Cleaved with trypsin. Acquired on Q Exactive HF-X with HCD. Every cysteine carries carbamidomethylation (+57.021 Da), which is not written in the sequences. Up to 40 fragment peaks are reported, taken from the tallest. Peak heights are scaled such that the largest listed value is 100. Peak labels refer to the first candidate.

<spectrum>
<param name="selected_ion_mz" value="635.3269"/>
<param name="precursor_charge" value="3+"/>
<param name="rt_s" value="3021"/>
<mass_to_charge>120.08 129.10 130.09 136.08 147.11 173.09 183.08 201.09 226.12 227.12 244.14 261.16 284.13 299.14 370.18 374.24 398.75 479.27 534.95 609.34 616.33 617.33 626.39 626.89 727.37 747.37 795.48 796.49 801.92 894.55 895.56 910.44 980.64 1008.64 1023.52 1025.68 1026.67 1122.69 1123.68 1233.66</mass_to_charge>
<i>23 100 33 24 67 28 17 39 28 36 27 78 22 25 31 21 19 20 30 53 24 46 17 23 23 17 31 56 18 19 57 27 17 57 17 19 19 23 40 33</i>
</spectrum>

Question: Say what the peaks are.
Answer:
y(1) +K: 147.11
y(5): 479.27
y(6) +H: 616.33
y(7) +M: 747.37
y(8) +Y: 910.44
y(9) +L: 1023.52
y(11) +PI: 1233.66
y(11)++: 617.33
y(15)++: 801.92
y(15)+++: 534.95
b(2) +EA: 201.09
y(1)-H2O: 129.10
y(1)-NH3: 130.09
b(2)-H2O: 183.08
b(3)-H2O: 284.13
a(2): 173.09
internal-PSN: 299.14
internal-PSNA: 370.18
Imm-F: 120.08
Imm-Y: 136.08

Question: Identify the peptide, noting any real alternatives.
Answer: EATPSNAPILYMHGAFGK
Estimated confidence: 99%